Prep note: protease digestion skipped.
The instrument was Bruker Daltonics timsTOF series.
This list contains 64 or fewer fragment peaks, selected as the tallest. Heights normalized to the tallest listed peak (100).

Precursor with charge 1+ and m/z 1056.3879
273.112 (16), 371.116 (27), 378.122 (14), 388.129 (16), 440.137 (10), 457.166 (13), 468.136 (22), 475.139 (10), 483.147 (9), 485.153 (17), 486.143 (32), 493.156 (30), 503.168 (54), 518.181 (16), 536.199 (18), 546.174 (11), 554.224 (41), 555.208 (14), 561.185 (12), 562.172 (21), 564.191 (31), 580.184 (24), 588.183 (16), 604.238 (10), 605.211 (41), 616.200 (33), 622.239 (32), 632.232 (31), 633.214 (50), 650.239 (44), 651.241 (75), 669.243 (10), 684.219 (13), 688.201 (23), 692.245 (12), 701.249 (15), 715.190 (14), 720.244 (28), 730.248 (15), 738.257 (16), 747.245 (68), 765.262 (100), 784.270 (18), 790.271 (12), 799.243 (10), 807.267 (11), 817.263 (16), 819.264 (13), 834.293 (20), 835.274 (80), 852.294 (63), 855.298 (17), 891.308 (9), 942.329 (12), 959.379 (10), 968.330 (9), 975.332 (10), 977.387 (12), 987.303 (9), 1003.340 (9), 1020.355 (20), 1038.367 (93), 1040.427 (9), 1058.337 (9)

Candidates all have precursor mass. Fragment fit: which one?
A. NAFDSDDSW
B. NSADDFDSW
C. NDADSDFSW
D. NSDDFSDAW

Pick B, NSADDFDSW.

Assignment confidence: very strong
Labelled peaks:
554.224	y4
669.243	y5
784.270	y6
855.298	y7
942.329	y8
273.112	b3
503.168	b5
650.239	b6
765.262	b7
852.294	b8
536.199	y4-H2O
651.241	y5-H2O
371.116	b4-NH3
485.153	b5-H2O
486.143	b5-NH3
632.232	b6-H2O
633.214	b6-NH3
747.245	b7-H2O
834.293	b8-H2O
835.274	b8-NH3
622.239	a6
1038.367	prec-H2O
378.122	int DDF
493.156	int DDFD